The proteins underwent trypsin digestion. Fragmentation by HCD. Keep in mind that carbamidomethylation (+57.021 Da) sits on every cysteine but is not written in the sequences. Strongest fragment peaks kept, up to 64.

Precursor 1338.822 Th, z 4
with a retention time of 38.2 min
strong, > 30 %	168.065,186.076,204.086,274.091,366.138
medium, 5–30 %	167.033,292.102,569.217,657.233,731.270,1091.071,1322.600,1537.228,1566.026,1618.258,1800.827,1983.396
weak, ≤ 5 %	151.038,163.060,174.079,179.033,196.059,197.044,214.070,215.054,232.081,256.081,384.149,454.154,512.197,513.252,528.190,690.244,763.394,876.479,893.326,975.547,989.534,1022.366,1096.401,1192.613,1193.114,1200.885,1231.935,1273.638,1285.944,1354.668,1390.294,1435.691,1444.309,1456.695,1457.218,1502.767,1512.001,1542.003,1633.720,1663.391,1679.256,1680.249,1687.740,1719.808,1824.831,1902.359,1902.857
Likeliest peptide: NSFN[Glycan:HexNAc6Hex7Fuc1NeuAc3]ISNLLVLHLSHNR at M+2 (prob. 0.90)
Modified residues: an N-glycan of composition HexNAc6Hex7Fuc1NeuAc3 on N4
Bond coverage: 4 of 16
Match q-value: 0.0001
Ions assigned: 513.252 = y4, 763.394 = y6 +HL, 876.479 = y7 +L, 975.547 = y8 +V, 168.065 = oxonium HexNAc-2H2O, 186.076 = oxonium HexNAc-H2O, 204.086 = oxonium HexNAc, 274.091 = oxonium NeuAc-H2O, 292.102 = oxonium NeuAc, 366.138 = oxonium HexHexNAc, 512.197 = oxonium HexHexNAcFuc, 528.190 = oxonium Hex2HexNAc, 657.233 = oxonium HexHexNAcNeuAc, 989.534 = Y0++, 1091.071 = Y1++, 1192.613 = Y2++, 1273.638 = Y3++, 1354.668 = Y4++, 1435.691 = Y5++, 1193.114 = Y2++ M+1